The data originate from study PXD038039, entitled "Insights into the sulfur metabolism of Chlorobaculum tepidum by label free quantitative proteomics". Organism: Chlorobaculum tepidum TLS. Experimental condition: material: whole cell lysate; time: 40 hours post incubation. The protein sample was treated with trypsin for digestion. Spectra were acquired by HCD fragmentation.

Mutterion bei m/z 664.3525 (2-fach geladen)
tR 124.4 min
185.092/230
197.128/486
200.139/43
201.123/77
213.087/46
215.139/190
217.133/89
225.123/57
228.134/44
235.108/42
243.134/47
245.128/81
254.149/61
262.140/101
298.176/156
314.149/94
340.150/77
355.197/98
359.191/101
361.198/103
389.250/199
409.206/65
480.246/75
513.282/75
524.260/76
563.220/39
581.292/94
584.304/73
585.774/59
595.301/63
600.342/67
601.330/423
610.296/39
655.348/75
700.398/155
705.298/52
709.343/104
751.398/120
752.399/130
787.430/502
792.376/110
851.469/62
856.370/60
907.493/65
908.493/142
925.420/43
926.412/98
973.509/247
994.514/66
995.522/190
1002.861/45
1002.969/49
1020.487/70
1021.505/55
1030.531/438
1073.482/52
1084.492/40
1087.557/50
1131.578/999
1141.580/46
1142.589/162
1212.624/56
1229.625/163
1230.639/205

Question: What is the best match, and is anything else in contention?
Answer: PVTGWSVPDLTR, 0.99

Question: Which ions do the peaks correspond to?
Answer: 185.092 [int PD-28], 197.128 [b2], 201.123 [int VT], 213.087 [int PD], 215.139 [int LT], 298.176 [b3], 355.197 [b4], 389.250 [y3], 584.304 [y5-17], 601.330 [y5], 610.296 [b6-18], 655.348 [p-18^2], 700.398 [y6], 787.430 [y7], 973.509 [y8], 1030.531 [y9], 1131.578 [y10], 1230.639 [y11]

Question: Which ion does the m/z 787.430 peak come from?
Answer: The annotation at m/z 787.430 is y7, which stands for the last 7 residues (SVPDLTR), charge 1+.

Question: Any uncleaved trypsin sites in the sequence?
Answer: Count: 0.

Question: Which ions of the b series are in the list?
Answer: b2, b3 and b4.